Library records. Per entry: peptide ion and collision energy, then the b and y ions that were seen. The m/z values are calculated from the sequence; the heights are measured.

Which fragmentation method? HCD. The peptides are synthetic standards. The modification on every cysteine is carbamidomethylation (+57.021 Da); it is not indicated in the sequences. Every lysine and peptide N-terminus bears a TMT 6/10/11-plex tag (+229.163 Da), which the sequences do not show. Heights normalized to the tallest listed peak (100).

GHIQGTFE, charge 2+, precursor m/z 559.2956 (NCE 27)
[
- [148.06,7] (y1)
- [295.13,58] (y2)
- [333.20,36] (b4++)
- [361.71,34] (b5++)
- [396.18,4] (y3)
- [412.23,100] (b6++)
- [424.25,22] (b2)
- [453.20,10] (y4)
- [485.77,38] (b7++)
- [537.33,47] (b3)
- [581.26,11] (y5)
- [665.39,49] (b4)
- [694.34,3] (y6)
- [722.41,14] (b5)
- [823.46,37] (b6)
]

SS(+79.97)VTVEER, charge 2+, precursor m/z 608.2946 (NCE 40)
[
- [175.12,91] (y1)
- [304.16,100] (y2)
- [317.16,1] (y5++)
- [317.20,23] (b1)
- [433.20,11] (y3)
- [484.20,5] (b2)
- [532.27,10] (y4)
- [633.32,16] (y5)
- [732.39,19] (y6)
- [783.39,4] (b5)
- [912.43,7] (b6)
- [1041.47,2] (b7)
]

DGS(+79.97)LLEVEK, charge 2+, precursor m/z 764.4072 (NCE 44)
[
- [345.20,91] (b1)
- [376.28,100] (y1)
- [402.22,44] (b2)
- [505.32,48] (y2)
- [569.22,3] (b3)
- [604.39,33] (y3)
- [733.43,22] (y4)
- [846.51,11] (y5)
- [959.60,3] (y6)
]

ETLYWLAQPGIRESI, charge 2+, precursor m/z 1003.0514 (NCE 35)
[
- [359.21,63] (b1)
- [460.26,63] (b2)
- [504.28,11] (y4)
- [573.34,83] (b3)
- [617.36,5] (y5)
- [674.38,5] (y6)
- [736.41,100] (b4)
- [771.44,79] (y7)
- [829.47,10] (b12++)
- [893.99,15] (b13++)
- [899.49,19] (y8)
- [922.49,56] (b5)
- [937.50,12] (b14++)
- [970.53,47] (y9)
- [1035.57,46] (b6)
- [1083.62,35] (y10)
- [1106.61,29] (b7)
- [1234.67,26] (b8)
- [1269.69,38] (y11)
- [1432.76,20] (y12)
- [1545.84,9] (y13)
- [1646.89,7] (y14)
]